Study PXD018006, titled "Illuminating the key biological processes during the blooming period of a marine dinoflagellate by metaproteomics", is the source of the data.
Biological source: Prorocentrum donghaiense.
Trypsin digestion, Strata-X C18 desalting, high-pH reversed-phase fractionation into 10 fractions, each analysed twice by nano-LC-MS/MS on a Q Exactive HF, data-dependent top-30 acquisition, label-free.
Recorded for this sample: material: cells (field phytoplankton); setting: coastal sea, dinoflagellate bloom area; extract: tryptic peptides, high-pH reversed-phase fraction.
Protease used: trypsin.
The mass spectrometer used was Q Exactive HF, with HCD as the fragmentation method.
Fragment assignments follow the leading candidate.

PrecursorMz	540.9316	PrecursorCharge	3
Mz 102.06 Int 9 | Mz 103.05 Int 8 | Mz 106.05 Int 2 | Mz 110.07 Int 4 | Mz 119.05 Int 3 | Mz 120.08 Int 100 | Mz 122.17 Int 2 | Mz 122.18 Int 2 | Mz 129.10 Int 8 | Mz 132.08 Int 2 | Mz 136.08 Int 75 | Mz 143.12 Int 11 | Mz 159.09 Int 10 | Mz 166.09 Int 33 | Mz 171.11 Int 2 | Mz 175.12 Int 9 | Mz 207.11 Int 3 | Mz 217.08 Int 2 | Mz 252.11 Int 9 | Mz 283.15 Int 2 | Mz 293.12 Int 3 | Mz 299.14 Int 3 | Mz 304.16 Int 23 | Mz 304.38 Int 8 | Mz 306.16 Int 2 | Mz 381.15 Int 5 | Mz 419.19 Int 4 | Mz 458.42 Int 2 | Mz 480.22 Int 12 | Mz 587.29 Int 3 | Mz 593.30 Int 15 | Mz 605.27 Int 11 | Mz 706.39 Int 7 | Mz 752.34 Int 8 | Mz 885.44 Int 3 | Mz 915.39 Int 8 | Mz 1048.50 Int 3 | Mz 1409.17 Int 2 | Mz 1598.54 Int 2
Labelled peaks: no assignments
Ranking: none found
Neutral mass: 1619.773 Da